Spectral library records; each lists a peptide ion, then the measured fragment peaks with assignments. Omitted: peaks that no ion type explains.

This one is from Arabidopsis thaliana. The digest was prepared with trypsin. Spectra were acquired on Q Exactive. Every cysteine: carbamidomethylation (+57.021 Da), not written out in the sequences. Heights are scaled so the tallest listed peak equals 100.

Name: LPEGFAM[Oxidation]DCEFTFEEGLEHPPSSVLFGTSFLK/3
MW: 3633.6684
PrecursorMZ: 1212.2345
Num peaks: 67
120.0820 32 immonium F
129.1030 10 y1-H2O
130.0870 9 y1-NH3
147.1140 15 y1
183.1500 14 a2
187.0720 4 internal EG
199.1080 6 internal PE-CO
211.1450 15 b2
227.1040 12 internal PE
260.1980 10 y2
267.1100 4 internal EH
277.1200 4 internal EF
284.1250 13 internal PEG
300.1580 3 internal EGL
340.1900 9 b3
397.2100 6 b4
407.2680 8 y3
431.1950 10 internal PEGF
437.2160 4 internal GLEH
494.3010 8 y4
502.2310 7 internal PEGFA
516.2850 19 a5
544.2790 10 b5
581.3320 4 internal PPSSVL
587.3240 7 a6
595.3510 5 y5
615.3180 9 b6
652.3720 14 y6
690.3870 40 y13++
749.9140 5 y14-H2O++
758.9160 12 y14++
762.3510 6 b7
799.4440 12 y7
813.3830 4 b8-CH4SO
877.3790 8 b8
908.5030 7 y17++
912.5210 9 y8
973.0070 4 y18++
973.5050 6 y18++ isotope
1037.5170 3 y19++
1111.0630 5 y20++
1128.4740 6 b19++
1161.6030 9 y21++
1166.4570 4 b10
1174.5370 10 y31+++
1185.6600 4 y11
1190.8990 9 prec-CH4SO+++
1206.5640 4 prec-NH3+++
1235.1470 7 y22++
1282.7130 16 y12
1299.6560 5 y23++
1313.5200 6 b11
1361.7280 5 y13-H2O
1362.0980 4 b24++
1379.7740 100 y13
1396.5610 4 b12-H2O
1414.5699 5 b12
1418.6310 6 b25++
1437.1730 9 y25++
1510.6920 5 y26++
1514.2090 7 y27-CH4SO++
1516.8290 11 y14
1546.2140 5 y27++
1645.8530 3 y15
1648.2469 4 y29++
1815.9470 4 y17
2118.8711 4 b18
Reliability: 0.98

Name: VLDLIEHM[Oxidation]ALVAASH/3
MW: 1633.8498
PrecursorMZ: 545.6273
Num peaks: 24
156.0780 96 y1
185.1660 100 a2
201.1250 31 internal LD-CO
213.1620 26 b2
225.1000 20 y2-H2O
229.1200 25 internal LD
243.1100 43 y2
314.1490 16 y3
328.1890 19 b3
342.2030 6 internal LDL
385.1850 26 y4
444.7410 4 y9-CH4SO++
445.2460 5 y9-CH4SO++ isotope
476.7400 6 y9++
484.2540 17 y5
597.3410 4 y6
668.3720 6 y7
679.8600 8 y13-CH4SO++
680.3620 13 y13-CH4SO++ isotope
711.8630 7 y13++
751.4150 8 y8-CH4SO
815.4110 5 y8
888.4750 6 y9-CH4SO
1038.5341 12 b9
Reliability: 0.99